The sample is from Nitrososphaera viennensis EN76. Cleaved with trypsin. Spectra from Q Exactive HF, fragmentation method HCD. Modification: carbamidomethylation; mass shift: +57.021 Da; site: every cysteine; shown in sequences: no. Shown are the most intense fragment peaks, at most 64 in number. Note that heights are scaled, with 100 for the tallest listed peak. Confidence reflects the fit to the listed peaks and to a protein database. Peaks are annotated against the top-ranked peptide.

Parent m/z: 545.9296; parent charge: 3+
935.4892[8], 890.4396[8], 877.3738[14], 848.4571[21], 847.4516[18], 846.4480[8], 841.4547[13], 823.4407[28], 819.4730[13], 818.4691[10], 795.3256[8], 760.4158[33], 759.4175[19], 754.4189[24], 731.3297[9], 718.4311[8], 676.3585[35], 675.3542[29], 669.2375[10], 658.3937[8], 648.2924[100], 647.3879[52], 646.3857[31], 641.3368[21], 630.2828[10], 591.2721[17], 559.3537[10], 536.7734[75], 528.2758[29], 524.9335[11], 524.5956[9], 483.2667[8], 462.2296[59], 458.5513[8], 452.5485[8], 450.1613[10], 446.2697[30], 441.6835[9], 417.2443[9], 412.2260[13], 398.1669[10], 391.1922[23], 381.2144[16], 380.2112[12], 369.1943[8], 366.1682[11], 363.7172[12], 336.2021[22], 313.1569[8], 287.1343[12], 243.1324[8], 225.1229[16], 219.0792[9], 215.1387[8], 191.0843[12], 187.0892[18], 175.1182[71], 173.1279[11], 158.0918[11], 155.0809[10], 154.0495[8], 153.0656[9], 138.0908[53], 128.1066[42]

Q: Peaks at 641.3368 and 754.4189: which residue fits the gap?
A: The peaks are 113.0821 apart, matching leucine or isoleucine (L/I) with residue mass 113.0841.

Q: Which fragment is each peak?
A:
- 175.12: y1+
- 391.19: y3+
- 462.23: y4+
- 591.27: y5+
- 648.29: y6+
- 795.33: y7+
- 398.17: y7++
- 441.68: y8++
- 336.20: b3+
- 483.27: b4+
- 641.34: b6+
- 754.42: b7+
- 841.45: b8+
- 731.33: b14++
- 158.09: y1-NH3+
- 287.13: y5-H2O++
- 630.28: y6-H2O+
- 366.17: y7-CH4SO++
- 823.44: b8-H2O+
- 412.23: b8-H2O++
- 524.60: precursor-CH4SO+++
- 524.93: precursor-CH4SO+++ iso1

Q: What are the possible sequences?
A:
1. VVHFTGLSM[Oxidation]GEATDR: 0.99

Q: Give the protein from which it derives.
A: ORC1-type DNA replication protein (cdc6-3, A0A060HIA6), residues 131 to 145.